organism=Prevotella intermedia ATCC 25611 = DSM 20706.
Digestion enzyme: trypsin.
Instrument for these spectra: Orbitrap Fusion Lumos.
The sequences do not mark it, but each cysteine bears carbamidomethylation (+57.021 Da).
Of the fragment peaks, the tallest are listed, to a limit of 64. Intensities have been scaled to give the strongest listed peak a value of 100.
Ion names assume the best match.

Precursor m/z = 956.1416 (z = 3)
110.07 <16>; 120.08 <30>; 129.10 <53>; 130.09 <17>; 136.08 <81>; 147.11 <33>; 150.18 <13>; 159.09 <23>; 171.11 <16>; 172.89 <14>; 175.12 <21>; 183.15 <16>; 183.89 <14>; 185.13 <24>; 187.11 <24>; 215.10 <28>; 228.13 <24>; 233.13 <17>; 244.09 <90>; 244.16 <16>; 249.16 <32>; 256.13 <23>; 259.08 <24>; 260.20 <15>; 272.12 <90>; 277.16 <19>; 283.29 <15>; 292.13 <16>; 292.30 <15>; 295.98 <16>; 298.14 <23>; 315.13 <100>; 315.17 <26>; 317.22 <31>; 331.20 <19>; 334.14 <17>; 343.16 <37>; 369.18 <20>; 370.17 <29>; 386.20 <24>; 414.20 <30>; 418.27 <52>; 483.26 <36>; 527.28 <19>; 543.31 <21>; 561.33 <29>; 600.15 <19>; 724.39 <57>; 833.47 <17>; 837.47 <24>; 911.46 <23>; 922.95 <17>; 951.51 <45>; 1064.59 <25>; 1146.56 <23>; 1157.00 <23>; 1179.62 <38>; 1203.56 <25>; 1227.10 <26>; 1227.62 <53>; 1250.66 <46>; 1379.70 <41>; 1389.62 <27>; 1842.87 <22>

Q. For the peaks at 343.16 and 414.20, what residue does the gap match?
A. It works out to 71.04, which fits alanine (A) (residue mass 71.04).

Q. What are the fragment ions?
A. y1-H2O+ (129.10), y1-NH3+ (130.09), immonium Y (136.08), y1+ (147.11), int(GL) (171.11), a2+ (187.11), b2+ (215.10), int(NI) (228.13), int(DGA) (244.09), int(LY-CO) (249.16), int(PTG) (256.13), y2+ (260.20), b3+ (272.12), int(LY) (277.16), int(DGAA) (315.13), a4+ (315.17), y3+ (317.22), b4+ (343.16), int(PTGN) (370.17), a5+ (386.20), b5+ (414.20), y4+ (418.27), int(PTGNI) (483.26), y5-H2O+ (543.31), y5+ (561.33), y6+ (724.39), y7+ (837.47), y8+ (951.51), y9+ (1064.59), y10+ (1179.62), y22++ (1227.10), y11+ (1250.66), y12+ (1379.70), y16+ (1842.87)

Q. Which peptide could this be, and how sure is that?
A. VDGAAPTGNIKNDAYEADINLYE[+14.0157]TGLK (very likely, 90%)

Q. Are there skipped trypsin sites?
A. missed=1; after K11.

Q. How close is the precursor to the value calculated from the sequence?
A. We calculate m/z 956.1417, so the error is -0.1 ppm.

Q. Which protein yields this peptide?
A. CARDB domain-containing protein (CLI71_04450, A0A2A6EHC5), residues 304 to 330 (shared; other genes: 1).

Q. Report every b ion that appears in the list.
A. b2, b3, b4 and b5.